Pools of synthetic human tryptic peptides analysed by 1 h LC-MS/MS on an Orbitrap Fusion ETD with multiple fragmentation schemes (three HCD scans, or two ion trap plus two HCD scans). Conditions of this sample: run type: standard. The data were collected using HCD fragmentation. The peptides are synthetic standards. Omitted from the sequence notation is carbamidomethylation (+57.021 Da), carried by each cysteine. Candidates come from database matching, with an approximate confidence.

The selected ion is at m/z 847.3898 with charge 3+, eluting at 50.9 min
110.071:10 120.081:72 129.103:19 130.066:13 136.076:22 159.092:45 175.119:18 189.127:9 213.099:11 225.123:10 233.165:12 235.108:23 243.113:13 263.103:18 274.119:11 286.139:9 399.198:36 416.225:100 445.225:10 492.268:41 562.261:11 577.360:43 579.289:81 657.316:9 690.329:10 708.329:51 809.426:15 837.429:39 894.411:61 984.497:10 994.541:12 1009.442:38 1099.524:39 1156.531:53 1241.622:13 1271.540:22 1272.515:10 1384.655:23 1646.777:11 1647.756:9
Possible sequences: {"FLRQYEFDGLDFDWEYPGSR": "confident"}
Modified residues: none | Error: +1.2 ppm | Explained intensity: 71% | Precursor neutral mass: 2539.148 Da | Order not fixed by the main ion series: F1-E6, G9-L10, P17-S19
Fragment ions: y_1 at 175.119; y_4 at 416.225; y_5 at 579.289; y_6 at 708.329; y_7 at 894.411; y_8 at 1009.442; y_10 at 1271.540; b_6 at 837.429; b_7 at 984.497; b_8 at 1099.524; b_11 at 1384.655; y_4-NH3 at 399.198; y_5-NH3 at 562.261; y_6-H2O at 690.329; a_2 at 233.165; a_6 at 809.426; internal FD-CO at 235.108; internal FD at 263.103; internal DGL at 286.139; Imm-F at 120.081; Imm-Y at 136.076; Imm-W at 159.092